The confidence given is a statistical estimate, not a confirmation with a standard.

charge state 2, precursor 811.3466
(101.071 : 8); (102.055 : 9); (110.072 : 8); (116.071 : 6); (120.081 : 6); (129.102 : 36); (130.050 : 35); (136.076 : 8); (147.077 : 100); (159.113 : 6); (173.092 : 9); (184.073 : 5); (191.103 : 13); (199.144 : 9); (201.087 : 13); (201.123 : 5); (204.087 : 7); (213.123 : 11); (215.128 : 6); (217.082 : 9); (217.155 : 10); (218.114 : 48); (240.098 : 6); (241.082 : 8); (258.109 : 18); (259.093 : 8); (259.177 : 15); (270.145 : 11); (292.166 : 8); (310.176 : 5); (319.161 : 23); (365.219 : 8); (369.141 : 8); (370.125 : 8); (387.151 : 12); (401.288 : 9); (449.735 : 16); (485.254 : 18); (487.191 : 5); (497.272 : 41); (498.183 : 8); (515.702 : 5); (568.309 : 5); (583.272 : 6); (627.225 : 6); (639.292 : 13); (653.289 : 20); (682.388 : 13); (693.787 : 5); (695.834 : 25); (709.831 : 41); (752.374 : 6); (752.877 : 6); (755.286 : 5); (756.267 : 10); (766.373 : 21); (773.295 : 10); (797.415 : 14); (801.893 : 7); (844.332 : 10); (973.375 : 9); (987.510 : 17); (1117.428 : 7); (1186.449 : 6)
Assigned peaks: {"147.077": "y1", "218.114": "y2", "319.161": "y3", "258.109": "b2", "387.151": "b3", "773.295": "b6", "844.332": "b7", "973.375": "b8", "1117.428": "b10", "130.050": "y1-NH3", "201.087": "y2-NH3", "240.098": "b2-H2O", "241.082": "b2-NH3", "369.141": "b3-H2O", "370.125": "b3-NH3", "498.183": "b4-H2O", "627.225": "b5-NH3", "755.286": "b6-H2O", "756.267": "b6-NH3", "1186.449": "b11-H2O", "101.071": "a1", "173.092": "TA internal", "201.123": "VT internal", "259.093": "EE internal", "102.055": "immonium E"}
Call: QEEEQEAEGSSVTAQ [0.99]
Chemical formula: C63H100N18O32
Matched intensity: 45%
Source protein: Calcitonin gene-related peptide 1 (Calca, Q99JA0)
Location: 66-80
Precursor neutral mass: 1620.679 Da
Stretches of unproven order: Q1-E2, E4-E6, G9-S10, S11-V12

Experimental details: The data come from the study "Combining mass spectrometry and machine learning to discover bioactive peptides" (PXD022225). Species of origin: Mus musculus. Peptidome map of seven metabolically active mouse tissues (liver, muscle, ileum, brain, pancreas, epididymal and subcutaneous fat) from four diabetes-research mouse groups: leptin receptor-deficient db/db versus db/+ on C57BL/KS, and C57BL/6J on low-fat versus high-fat diet, with 12 animals per group. The data were used to train a machine learning model that ranks candidate bioactive peptides, some of which were then tested for function. Sample details: material: brain; strain: C57BL/KS; genotype: Lepr db/+; health: lean control; time: age 15 weeks. Peptides analyzed as is, no protease digest. The spectra were recorded with HCD fragmentation.